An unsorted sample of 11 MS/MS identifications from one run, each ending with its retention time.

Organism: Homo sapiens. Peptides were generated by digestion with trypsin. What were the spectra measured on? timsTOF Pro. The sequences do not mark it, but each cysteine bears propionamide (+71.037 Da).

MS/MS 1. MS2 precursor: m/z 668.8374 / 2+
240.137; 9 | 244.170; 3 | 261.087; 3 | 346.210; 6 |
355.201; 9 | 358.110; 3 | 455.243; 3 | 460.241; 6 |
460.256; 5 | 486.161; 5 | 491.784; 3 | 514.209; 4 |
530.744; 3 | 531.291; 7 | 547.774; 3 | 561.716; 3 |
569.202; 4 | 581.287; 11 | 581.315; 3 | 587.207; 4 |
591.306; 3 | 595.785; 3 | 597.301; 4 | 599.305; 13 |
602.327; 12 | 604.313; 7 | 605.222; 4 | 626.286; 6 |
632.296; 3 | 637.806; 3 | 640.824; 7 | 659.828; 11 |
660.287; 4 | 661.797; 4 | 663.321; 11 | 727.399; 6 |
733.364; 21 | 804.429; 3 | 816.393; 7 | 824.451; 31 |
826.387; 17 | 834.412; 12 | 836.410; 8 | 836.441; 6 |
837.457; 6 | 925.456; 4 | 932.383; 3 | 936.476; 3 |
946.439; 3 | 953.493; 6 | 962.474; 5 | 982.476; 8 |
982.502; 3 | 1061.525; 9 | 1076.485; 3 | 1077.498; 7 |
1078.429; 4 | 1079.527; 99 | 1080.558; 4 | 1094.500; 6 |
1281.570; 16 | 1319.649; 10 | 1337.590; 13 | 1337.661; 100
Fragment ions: y5 (663.32), y6 +Y (826.39), y7 +V (925.46), y8 +G (982.48), y9 +P (1079.53), y10^2+ +K (604.31), b3 +EKP (355.20), y9-H2O (1061.53), b2-H2O (240.14), prec-H2O^2+ (659.83)
Rank 1: EKPGVYTNVCR - 0.99
Retention time: 19.1 min

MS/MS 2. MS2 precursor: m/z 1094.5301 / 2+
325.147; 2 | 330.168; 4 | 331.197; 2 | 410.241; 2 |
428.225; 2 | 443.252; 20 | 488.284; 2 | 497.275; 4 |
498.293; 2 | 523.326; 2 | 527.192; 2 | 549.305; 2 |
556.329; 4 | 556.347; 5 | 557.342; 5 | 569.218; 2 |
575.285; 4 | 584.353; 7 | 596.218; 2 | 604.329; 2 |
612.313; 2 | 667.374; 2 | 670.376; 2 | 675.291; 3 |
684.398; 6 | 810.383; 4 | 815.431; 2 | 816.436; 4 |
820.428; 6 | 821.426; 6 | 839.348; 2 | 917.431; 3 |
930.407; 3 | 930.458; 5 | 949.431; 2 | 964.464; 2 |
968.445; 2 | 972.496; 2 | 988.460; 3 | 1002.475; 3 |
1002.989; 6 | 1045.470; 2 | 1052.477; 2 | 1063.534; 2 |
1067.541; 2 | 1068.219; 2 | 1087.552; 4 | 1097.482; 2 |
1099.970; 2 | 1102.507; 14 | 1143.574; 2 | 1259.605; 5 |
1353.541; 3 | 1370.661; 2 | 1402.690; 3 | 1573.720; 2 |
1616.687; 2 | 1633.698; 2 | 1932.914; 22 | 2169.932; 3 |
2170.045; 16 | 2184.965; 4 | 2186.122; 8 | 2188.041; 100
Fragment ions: y3 +PSK (331.20), y6 +NDD (675.29), y8 +LE (917.43), y9 +A (988.46), y10 +G (1045.47), y11 +G (1102.51), b3 +SEL (330.17), b4 +L (443.25), b5 +I (556.33), b6 +Q (684.40), b7 +M (815.43), b8 +D (930.46), b11 +GVG (1143.57), b6-NH3 (667.37), prec (2188.04)
Rank 1: SELLIQMDGVGGALENDDPSK - 0.99
Retention time: 78.9 min

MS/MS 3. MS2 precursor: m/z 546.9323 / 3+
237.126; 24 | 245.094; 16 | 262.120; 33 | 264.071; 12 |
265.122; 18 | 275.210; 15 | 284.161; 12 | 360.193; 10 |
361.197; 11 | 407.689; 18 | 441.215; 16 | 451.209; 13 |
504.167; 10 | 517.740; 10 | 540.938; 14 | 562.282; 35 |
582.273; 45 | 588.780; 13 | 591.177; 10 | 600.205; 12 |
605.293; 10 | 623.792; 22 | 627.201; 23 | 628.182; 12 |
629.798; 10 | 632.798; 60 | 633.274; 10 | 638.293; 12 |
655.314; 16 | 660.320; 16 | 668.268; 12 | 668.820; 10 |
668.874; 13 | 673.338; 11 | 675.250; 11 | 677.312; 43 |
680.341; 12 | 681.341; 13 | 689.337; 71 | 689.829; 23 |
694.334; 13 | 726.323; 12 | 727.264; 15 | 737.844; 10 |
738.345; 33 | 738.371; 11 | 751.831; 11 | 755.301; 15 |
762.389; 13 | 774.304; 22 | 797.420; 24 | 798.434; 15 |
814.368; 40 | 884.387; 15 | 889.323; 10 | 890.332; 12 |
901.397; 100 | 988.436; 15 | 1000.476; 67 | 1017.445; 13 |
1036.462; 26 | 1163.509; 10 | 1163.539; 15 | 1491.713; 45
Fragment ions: y2 +KK (275.21), y5 +GDD (562.28), y6 +D (677.31), y7 +H (814.37), y7^2+ (407.69), y8 +S (901.40), y8^2+ (451.21), y9 +V (1000.48), y10 +Y (1163.54), y10^2+ (582.27), y11^2+ +T (632.80), y12^2+ +L (689.34), y13 +N (1491.71), b2 +FN (262.12), y8-NH3 (884.39), y11-H2O^2+ (623.79), y12-H2O^2+ (680.34), b2-NH3 (245.09), b13-H2O^2+ (737.84), internal-TY-CO (237.13), internal-TY (265.12)
Rank 1: FNLTYVSHDGDDKK - 0.99
Retention time: 30.3 min

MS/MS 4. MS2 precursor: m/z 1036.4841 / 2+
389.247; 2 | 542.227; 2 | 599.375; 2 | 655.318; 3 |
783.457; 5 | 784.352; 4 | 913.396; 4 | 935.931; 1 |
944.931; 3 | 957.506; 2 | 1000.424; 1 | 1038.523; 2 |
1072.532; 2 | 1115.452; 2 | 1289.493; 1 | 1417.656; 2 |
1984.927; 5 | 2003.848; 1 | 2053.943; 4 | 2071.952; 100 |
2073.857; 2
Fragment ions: y5 (599.38), y7 +PS (783.46), y8 +C (957.51), y9 +D (1072.53), y12 +EES (1417.66), y17 (1984.93), b5 (542.23), b6 +L (655.32), b7 +E (784.35), b8 +E (913.40), b9 +S (1000.42), b10 +D (1115.45), b11 +C (1289.49), y16-NH3^2+ (935.93), prec (2071.95)
Rank 1: SPPEMLEESDCPSPLELK - 0.99
Retention time: 69.2 min

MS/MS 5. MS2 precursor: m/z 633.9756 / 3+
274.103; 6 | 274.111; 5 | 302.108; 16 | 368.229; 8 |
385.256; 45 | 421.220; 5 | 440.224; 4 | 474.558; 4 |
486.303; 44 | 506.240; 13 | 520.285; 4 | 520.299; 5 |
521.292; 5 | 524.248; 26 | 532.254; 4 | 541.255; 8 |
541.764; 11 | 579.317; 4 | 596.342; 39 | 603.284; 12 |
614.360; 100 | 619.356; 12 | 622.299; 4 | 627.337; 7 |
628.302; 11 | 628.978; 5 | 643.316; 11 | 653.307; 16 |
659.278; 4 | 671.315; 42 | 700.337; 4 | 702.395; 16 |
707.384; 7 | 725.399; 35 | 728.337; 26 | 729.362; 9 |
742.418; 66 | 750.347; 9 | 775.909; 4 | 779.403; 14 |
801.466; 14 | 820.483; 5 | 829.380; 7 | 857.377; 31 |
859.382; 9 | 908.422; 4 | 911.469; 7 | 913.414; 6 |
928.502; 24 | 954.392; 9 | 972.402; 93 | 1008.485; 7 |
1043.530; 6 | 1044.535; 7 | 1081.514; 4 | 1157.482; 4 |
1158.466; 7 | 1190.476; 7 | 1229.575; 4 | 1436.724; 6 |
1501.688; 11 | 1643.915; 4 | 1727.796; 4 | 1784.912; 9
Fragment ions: y3 +PLR (385.26), y4 +T (486.30), y5 +Q (614.36), y6 +Q (742.42), y7 +W (928.50), y8 +D (1043.53), y10 +GE (1229.58), b5 (524.25), b6 +F (671.32), b7 +G (728.34), b8 +E (857.38), b9 +D (972.40), b10 +W (1158.47), y3-NH3 (368.23), y5-H2O (596.34), y6-NH3 (725.40), y7-NH3 (911.47), b5-H2O (506.24), b6-H2O (653.31), b9-H2O (954.39), a6 (643.32), a7 (700.34), a8 (829.38), prec-NH3^3+ (628.30), internal-GDT (274.10), y8 iso1 (1044.54)
Rank 1: HLGDTFGEDWQQTPLR - 0.99
Retention time: 61.6 min

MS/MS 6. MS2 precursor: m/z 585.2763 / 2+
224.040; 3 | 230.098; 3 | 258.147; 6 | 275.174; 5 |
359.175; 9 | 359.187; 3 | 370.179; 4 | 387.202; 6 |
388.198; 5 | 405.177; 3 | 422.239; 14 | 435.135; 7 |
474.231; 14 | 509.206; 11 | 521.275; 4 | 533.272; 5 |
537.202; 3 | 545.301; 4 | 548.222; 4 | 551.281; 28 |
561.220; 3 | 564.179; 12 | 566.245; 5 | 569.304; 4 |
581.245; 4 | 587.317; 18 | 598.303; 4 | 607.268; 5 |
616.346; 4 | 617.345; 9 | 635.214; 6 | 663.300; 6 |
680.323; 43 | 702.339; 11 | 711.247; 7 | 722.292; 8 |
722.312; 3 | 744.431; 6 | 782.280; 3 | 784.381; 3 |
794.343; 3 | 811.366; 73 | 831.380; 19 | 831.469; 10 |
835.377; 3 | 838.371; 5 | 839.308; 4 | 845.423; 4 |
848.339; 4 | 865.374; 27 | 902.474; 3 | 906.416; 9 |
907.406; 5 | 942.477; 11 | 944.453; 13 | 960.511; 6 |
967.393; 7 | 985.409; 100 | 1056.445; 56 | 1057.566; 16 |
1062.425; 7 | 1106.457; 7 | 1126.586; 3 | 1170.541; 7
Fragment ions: y2 +QK (275.17), y3 +F (422.24), y4 +E (551.28), y5 +E (680.32), y6 +M (811.37), y7 +C (985.41), y8 +A (1056.45), b3 +LAC (359.18), y2-NH3 (258.15), y4-H2O (533.27), y5-NH3 (663.30), y6-NH3 (794.34), y7-H2O (967.39), internal-EFQ (405.18), internal-CME (435.14), internal-MEEF (537.20), internal-CMEE (564.18)
Rank 1: LACMEEFQK - 0.99
Retention time: 37.5 min

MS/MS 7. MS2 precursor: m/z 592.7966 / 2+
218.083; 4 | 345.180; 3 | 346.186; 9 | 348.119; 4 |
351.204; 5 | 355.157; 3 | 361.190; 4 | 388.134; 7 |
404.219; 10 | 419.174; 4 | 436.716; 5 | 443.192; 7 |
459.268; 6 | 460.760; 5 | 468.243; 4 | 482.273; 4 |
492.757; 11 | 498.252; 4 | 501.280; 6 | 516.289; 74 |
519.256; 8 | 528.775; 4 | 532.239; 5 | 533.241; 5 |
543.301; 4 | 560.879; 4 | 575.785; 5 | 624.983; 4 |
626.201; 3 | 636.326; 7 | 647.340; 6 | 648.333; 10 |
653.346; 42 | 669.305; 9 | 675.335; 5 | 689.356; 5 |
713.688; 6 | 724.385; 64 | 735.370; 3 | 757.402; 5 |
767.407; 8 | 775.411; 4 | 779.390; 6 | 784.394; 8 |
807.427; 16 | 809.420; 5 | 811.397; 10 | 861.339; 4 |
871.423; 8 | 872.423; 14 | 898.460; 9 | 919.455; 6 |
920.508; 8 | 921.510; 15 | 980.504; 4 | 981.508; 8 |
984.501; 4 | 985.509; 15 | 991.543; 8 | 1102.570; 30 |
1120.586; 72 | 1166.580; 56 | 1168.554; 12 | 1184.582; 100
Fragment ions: y3 +GNR (346.19), y4 +L (459.27), y5 +G (516.29), y6 +H (653.35), y7 +A (724.39), y8 +M(ox) (871.42), y9 +L (984.50), y9^2+ (492.76), b5 (532.24), b6 +H (669.31), y6-NH3 (636.33), y8-CH4SO (807.43), y9-CH4SO (920.51), y9-CH4SO^2+ (460.76), y10-CH4SO (991.54), b4-H2O (443.19), b5-CH4SO (468.24), b8-CH4SO (775.41), prec (1184.58)
Rank 1: EALM(ox)AHGLGNR - 0.99
Retention time: 16.4 min

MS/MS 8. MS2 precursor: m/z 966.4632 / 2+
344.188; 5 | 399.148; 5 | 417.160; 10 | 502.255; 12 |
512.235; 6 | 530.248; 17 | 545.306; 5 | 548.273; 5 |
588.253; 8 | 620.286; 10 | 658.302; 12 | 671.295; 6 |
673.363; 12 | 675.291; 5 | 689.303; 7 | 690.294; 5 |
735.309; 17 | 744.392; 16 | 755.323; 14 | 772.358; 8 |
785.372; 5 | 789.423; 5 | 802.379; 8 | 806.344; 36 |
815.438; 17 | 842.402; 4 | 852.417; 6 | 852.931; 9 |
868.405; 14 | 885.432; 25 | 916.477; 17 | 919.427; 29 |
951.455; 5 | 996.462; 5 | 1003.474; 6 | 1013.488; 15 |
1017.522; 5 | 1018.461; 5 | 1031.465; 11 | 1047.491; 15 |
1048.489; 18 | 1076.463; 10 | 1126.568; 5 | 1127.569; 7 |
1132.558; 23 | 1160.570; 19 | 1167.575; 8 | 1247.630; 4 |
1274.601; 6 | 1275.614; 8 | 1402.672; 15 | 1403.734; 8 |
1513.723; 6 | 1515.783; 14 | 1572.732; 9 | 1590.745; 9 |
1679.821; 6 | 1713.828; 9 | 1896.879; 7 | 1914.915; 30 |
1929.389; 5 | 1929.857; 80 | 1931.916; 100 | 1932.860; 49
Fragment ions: y5 (620.29), y6 +D (735.31), y7 +A (806.34), y8 +I (919.43), y9 +Q (1047.49), y10 +I (1160.57), y11 +N (1274.60), y12 +Q (1402.67), b4 (417.16), b5 +I (530.25), b6 +Q (658.30), b7 +N (772.36), b8 +I (885.43), b9 +Q (1013.49), b10 +I (1126.57), b4-H2O (399.15), b5-H2O (512.24), b7-NH3 (755.32), b8-NH3 (868.41), b9-NH3 (996.46), prec (1931.92), y9 iso1 (1048.49), b10 iso1 (1127.57), y11 iso1 (1275.61)
Rank 1: DATEIQNIQIADGDVCR - 0.99
Retention time: 60.4 min

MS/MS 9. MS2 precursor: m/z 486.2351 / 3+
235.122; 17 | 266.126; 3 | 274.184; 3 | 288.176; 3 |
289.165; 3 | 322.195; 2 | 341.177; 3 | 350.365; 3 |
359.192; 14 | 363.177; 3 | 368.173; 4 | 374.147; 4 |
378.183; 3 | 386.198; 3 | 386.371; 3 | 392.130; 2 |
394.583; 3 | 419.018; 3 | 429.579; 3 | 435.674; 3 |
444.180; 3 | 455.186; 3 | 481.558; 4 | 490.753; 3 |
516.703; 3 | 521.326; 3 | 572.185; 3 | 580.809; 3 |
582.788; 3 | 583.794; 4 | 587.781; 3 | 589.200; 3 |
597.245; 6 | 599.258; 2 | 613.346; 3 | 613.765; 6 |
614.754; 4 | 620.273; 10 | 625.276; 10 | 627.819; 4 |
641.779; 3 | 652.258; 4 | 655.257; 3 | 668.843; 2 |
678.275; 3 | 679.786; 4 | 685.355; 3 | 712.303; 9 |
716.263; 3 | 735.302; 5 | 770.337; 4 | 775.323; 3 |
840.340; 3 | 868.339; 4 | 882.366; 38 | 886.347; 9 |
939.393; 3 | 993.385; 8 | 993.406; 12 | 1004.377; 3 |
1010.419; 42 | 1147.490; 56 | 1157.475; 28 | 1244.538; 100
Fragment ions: y3 +PDK (359.19), y5 +SC (620.27), y6 +D (735.30), y7 +F (882.37), y8 +Q (1010.42), y9 +H (1147.49), y10 +P (1244.54), y3-H2O (341.18), y8-NH3 (993.41), y10-H2O^2+ (613.77), internal-HQ (266.13), internal-PHQ (363.18), internal-PHQFD (625.28), internal-PHQFDS (712.30)
Rank 1: VIPHQFDSCPDK - 0.99
Retention time: 27.9 min

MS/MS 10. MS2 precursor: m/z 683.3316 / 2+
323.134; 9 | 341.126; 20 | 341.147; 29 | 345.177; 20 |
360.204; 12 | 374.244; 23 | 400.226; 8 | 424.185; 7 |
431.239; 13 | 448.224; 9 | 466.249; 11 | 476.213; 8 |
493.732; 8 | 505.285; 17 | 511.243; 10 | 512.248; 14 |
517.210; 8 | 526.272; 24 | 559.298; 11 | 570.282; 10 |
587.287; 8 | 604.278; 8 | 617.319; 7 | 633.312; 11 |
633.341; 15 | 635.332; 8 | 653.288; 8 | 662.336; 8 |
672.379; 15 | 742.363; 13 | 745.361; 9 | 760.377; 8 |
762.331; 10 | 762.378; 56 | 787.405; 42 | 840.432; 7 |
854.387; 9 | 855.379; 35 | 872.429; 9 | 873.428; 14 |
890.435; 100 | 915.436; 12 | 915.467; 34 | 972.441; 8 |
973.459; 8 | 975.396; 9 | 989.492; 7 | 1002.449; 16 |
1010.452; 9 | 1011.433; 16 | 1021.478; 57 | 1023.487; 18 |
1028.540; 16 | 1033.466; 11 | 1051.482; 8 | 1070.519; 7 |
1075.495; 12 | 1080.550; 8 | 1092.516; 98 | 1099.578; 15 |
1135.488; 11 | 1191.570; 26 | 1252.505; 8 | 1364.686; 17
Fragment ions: y4 (374.24), y5 +M (505.29), y6 +Q (633.34), y7 +E (762.38), y8 +Q (890.44), y9 +M (1021.48), y9^2+ (511.24), y10 +A (1092.52), y11 +V (1191.57), b4 (345.18), b5 +M (476.21), b6 +Q (604.28), y7-NH3 (745.36), y8-H2O (872.43), y8-NH3 (873.43), y10-NH3 (1075.50), y11-H2O^2+ (587.29), b9-NH3 (975.40), a5 (448.22), internal-MQEQ (517.21)
Rank 1: SSVAMQEQMLGGK - 0.99
Retention time: 38.3 min

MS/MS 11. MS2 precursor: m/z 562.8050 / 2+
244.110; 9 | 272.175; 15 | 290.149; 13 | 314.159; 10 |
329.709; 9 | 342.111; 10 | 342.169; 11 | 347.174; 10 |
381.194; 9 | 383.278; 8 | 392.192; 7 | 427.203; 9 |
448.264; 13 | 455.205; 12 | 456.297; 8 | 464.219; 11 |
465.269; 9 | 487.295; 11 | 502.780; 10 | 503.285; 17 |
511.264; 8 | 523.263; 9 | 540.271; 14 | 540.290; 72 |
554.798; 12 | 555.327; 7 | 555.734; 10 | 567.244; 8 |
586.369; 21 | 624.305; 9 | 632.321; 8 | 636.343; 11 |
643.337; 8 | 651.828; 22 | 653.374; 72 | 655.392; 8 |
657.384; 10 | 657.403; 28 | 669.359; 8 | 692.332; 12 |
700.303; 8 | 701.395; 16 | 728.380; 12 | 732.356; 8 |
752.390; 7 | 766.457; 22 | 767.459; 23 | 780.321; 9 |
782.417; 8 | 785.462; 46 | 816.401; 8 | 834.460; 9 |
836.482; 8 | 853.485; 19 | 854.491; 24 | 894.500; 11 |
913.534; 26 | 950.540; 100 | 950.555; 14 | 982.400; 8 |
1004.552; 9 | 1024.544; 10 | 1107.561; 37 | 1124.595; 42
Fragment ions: y2 +DR (290.15), y3 +H (427.20), y4 +L (540.29), y5 +I (653.37), y6 +I (766.46), y7 +S (853.49), y8 +P (950.54), y4-NH3 (523.26), y5-NH3 (636.34), a2 (244.11), prec (1124.60)
Rank 1: CPSIILHDR - 0.99
Retention time: 26.8 min